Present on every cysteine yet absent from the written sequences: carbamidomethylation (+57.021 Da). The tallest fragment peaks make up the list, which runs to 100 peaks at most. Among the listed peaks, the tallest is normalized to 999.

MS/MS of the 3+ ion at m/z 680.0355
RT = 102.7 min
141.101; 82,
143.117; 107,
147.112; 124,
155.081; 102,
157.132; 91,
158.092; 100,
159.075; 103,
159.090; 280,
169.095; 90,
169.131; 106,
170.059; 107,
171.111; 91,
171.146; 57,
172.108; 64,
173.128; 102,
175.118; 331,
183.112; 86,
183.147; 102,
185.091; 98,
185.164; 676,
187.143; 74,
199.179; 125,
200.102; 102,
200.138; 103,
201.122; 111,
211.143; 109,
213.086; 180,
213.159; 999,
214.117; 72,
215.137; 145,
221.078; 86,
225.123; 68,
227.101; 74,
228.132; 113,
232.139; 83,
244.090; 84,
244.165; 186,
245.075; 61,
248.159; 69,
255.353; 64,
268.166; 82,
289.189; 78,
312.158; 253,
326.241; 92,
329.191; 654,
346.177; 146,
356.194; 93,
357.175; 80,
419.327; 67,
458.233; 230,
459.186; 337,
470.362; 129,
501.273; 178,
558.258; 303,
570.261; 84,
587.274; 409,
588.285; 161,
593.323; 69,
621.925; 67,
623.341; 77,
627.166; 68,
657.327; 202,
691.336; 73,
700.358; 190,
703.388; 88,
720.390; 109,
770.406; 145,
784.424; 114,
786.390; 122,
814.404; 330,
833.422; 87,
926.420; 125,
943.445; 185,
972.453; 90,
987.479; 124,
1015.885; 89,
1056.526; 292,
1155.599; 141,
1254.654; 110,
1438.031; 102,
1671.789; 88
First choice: VLIPDVM[+15.9949]VVIENLEEPGR - fairly high, 90%
Elemental formula: C90H152N22O29S
Mass error: +1.5 ppm
Share of listed intensity explained: 58%
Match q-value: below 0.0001
Neutral mass: 2037.085 Da
Stretches of unproven order: V1-L2, P4-M7
Peak assignments: b2 = 213.16; a2 = 185.16; y3 = 329.19; y5 = 587.27; internal PDVM[+15.9949] = 459.19; y1 = 175.12; y7 = 814.40; internal PDVM[+15.9949]V = 558.26; y9 = 1056.53; y4 = 458.23; internal PDVM[+15.9949]VV = 657.33; y6 = 700.36; y8 = 943.45; internal PD = 213.09; internal VM[+15.9949]V = 346.18; y10 = 1155.60; y8-NH3 = 926.42; b7 = 784.42; internal NL = 228.13; y11 = 1254.65; internal IP = 211.14; internal NL-CO = 200.14; internal PG = 155.08; internal IP-CO = 183.15; y1-NH3 = 158.09; internal PD-CO = 185.09; b3 = 326.24; internal EN = 244.09; y2 = 232.14; internal IEN = 357.18; internal EP = 227.10

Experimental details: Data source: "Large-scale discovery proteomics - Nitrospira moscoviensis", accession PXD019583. The material is from Nitrospira moscoviensis. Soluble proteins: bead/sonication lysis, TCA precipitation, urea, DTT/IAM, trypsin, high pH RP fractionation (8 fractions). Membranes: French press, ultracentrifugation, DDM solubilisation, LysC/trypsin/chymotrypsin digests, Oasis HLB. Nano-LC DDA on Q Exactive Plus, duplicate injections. Recorded for this sample: run type: fraction series; strain: M-1; genome: NZ_CP011801.1; material: cells; medium: NOB mineral salts medium with nitrite; setting: membrane bioreactor, steady state; extract: soluble protein fraction, high pH reversed-phase fractionated; fraction: high pH fraction 6. Protease for the digest: trypsin.